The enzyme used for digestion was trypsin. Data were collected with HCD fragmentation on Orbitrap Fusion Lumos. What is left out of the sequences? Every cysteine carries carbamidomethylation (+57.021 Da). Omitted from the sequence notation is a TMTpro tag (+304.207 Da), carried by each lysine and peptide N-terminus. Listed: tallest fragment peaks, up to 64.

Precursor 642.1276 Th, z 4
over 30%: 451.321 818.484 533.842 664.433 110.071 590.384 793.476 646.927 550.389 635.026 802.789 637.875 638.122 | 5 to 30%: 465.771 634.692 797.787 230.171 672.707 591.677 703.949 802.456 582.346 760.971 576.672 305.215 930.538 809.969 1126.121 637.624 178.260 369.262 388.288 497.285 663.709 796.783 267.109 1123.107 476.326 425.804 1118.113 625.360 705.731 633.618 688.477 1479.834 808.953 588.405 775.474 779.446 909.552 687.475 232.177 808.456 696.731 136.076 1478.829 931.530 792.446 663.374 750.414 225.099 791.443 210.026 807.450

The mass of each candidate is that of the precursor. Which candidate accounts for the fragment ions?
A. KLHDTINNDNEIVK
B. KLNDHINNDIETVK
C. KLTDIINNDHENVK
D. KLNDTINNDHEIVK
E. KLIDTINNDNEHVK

Option C, KLTDIINNDHENVK. The b and y ions that match come to 6 for A, 7 for B, 20 for C, 6 for D and 13 for E.

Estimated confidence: almost certain
Labelled peaks:
* 451.321 = y1
* 818.484 = b9^2
* 533.842 = b4^2
* 664.433 = y3
* 110.071 = immonium H
* 590.384 = b5^2
* 793.476 = y4
* 646.927 = b6^2
* 550.389 = y2
* 635.026 = b11^3 M+1
* 637.875 = precursor-17^4
* 638.122 = precursor-17^4 M+1
* 465.771 = y5^2
* 634.692 = b11^3
* 672.707 = b12^3
* 591.677 = b10^3
* 703.949 = b7^2
* 760.971 = b8^2
* 305.215 = tag ion
* 930.538 = y5
* 809.969 = b9-17^2
* 637.624 = precursor-18^4
* 369.262 = b1^2
* 267.109 = internal-HE
* 476.326 = b3^2
* 425.804 = b2^2
* 705.731 = b13^3
* 750.414 = y10^2